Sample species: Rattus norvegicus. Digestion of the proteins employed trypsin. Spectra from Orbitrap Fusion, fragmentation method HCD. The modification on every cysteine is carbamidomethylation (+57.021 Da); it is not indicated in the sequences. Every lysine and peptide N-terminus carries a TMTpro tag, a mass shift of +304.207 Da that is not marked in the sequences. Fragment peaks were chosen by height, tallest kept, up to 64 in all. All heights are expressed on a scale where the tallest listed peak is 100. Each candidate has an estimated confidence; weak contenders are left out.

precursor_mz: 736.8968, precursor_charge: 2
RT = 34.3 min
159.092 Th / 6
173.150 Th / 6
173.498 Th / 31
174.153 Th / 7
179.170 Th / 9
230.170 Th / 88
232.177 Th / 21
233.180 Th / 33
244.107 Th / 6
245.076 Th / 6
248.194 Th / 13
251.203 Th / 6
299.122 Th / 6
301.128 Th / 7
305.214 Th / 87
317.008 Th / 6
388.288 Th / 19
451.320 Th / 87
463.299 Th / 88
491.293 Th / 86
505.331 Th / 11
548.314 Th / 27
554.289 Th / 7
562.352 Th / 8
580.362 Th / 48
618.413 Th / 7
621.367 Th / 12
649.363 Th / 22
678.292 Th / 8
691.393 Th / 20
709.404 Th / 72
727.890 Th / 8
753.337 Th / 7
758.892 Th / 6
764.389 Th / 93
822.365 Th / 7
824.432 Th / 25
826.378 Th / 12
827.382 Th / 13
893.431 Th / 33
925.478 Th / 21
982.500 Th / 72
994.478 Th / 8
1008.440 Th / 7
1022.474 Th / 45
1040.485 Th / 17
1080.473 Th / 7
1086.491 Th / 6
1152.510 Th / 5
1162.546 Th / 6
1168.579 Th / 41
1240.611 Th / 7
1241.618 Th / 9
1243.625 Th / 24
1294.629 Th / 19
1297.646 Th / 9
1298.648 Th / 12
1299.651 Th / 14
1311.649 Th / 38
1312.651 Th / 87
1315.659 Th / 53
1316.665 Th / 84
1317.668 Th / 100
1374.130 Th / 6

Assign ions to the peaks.
imm(W) (159.092); int. DE (245.076); cleaved tag (305.214); y1+ (451.320); a1+ (463.299); b1+ (491.293); b2+ (548.314); y2-H2O+ (562.352); y2+ (580.362); a3+ (621.367); b3+ (649.363); y3-H2O+ (691.393); y3+ (709.404); precursor-H2O++ (727.890); b4+ (764.389); y4+ (824.432); b5+ (893.431); y5+ (925.478); y6+ (982.500); a6+ (994.478); b6+ (1022.474)

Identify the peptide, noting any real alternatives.
WGTDEEK - high